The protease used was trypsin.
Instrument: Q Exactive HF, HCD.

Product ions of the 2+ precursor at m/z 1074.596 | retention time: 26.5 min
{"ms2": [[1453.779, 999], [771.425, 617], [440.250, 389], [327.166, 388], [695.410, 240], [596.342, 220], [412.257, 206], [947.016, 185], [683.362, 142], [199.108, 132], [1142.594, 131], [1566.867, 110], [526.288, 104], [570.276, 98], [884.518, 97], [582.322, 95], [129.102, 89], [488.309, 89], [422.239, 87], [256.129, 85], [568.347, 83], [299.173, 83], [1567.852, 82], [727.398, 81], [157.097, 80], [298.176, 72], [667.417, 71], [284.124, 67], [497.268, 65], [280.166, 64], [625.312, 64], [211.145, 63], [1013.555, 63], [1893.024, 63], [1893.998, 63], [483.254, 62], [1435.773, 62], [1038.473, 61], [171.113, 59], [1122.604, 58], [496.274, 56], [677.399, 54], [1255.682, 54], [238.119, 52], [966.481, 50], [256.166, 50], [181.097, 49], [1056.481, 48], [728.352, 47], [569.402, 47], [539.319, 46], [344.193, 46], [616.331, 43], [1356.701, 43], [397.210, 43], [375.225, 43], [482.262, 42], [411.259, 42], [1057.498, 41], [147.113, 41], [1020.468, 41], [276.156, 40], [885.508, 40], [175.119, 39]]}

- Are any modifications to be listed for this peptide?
  Modifications to report: none.

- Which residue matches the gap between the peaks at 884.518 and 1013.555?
  The gap comes to 129.037. The residue that fits is glutamate (E), residue mass 129.043.

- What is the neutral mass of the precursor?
  2147.177 Da, from (m/z − 1.00728) × 2.

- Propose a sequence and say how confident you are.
  GVVPTGALPTIEEIPADLVEK
How sure: 0.99

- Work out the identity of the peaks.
  129.102: a2; 147.113: y1; 157.097: b2; 171.113: internal PT-CO; 181.097: internal PT-H2O; 199.108: internal PT; 211.145: internal LP; 238.119: internal PTG-H2O; 256.129: internal PTG; 256.166: b3; 276.156: y2; 280.166: internal VPT-H2O; 284.124: internal PAD; 298.176: internal VPT; 327.166: internal PTGA; 375.225: y3; 397.210: internal IPAD; 440.250: internal PTGAL; 488.309: y4; 496.274: internal PADLV; 570.276: internal PTIEE; 582.322: b7; 667.417: a8; 677.399: b8-H2O; 683.362: internal PTIEEI; 695.410: b8; 727.398: y13++; 771.425: y7; 884.518: y8; 947.016: y18++; 1013.555: y9; 1142.594: y10; 1255.682: y11; 1435.773: y13-H2O; 1453.779: y13; 1566.867: y14; 1893.024: y18

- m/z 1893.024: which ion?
  m/z 1893.024 is labelled y18, which refers to the last 18 residues (PTGALPTIEEIPADLVEK), charge 1+.

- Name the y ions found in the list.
  y1, y2, y3, y4, y7, y8, y9, y10, y11, y13, y14 and y18.

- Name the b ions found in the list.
  b2, b3, b7 and b8.

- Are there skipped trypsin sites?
  No site was missed.